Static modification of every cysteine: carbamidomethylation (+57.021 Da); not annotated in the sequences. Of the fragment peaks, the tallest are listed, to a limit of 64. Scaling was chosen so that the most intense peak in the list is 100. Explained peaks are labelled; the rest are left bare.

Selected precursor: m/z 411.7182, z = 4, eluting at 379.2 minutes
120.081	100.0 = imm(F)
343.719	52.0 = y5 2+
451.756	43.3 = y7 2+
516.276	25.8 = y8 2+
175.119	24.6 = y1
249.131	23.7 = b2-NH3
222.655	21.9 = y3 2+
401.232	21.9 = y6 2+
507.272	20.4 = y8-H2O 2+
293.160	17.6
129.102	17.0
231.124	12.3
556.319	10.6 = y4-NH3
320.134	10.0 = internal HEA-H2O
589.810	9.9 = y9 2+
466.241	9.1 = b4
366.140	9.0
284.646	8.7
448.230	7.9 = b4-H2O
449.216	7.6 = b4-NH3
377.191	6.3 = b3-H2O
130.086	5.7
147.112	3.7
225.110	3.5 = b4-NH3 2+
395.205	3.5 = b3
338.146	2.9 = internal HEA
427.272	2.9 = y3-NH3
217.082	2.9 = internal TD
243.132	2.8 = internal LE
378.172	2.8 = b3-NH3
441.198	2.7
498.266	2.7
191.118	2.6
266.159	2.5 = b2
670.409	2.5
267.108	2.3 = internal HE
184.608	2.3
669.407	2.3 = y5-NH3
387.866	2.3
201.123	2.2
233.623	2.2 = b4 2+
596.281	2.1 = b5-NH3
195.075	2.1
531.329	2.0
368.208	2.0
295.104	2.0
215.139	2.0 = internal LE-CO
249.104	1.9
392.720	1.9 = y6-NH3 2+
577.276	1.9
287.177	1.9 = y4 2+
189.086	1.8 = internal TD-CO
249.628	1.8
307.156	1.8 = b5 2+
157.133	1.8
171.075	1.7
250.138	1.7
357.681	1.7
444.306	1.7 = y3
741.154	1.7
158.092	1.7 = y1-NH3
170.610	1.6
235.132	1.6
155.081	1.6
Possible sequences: {"KHEAFETDLEIRR": 0.99}
PTMs: none
Molecular formula: C71H114N22O23
Calculated mass: 1642.8427 Da
Mass error: +0.6 ppm
Share of listed intensity explained: 79%
Cleavages seen: 10 of 12
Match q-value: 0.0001
Protein: SH3 domain-containing protein (TRIADDRAFT_59818, B3S6I6)
Residues: 1857-1869
Residues whose order the peaks leave open: K1-H2, I11-R12

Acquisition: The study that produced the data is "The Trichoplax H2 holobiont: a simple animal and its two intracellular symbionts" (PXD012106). Material from Trichoplax sp. H2 was analysed. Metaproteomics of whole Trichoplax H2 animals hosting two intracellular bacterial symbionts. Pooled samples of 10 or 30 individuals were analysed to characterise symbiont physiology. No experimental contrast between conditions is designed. Protease: trypsin. Fragmentation: HCD; instrument: Q Exactive.